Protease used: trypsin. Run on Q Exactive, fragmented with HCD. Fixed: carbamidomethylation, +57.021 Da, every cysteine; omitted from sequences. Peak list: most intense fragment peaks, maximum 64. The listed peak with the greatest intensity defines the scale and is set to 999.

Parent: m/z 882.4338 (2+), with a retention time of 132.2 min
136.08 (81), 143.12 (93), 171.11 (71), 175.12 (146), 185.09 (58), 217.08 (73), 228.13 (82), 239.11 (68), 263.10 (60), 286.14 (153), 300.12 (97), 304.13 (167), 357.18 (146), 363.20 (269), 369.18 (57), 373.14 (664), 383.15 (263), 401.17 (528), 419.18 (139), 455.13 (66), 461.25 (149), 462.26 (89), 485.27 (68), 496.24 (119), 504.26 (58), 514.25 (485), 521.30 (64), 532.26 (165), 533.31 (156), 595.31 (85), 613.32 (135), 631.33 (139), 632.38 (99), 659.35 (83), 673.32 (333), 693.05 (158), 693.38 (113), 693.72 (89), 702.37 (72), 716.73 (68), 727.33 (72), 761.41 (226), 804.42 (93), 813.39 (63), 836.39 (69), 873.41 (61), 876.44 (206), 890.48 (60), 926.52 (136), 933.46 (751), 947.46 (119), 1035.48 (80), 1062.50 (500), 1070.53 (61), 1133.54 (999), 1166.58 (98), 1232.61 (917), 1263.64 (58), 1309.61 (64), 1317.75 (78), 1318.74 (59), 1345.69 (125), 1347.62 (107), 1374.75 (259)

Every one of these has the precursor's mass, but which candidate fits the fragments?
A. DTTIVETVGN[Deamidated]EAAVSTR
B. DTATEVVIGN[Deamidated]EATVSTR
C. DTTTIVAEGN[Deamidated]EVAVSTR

Choice C (DTTTIVAEGN[Deamidated]EVAVSTR). Matched b and y ion counts: 5 for A, 4 for B and 17 for C.

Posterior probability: 0.99
Marked peaks: int. VA-CO 143.12, int. VA 171.11, y1 175.12, b2 217.08, b3-H2O 300.12, int. VAEG 357.18, y3 363.20, b4-H2O 401.17, b4 419.18, y4 462.26, a5 504.26, b5-H2O 514.25, b5 532.26, y5 533.31, b6-H2O 613.32, b6 631.33, y6 632.38, b7 702.37, y7 761.41, b8-H2O 813.39, y8 876.44, y9 933.46, y10 1062.50, y11 1133.54, y12 1232.61, y13 1345.69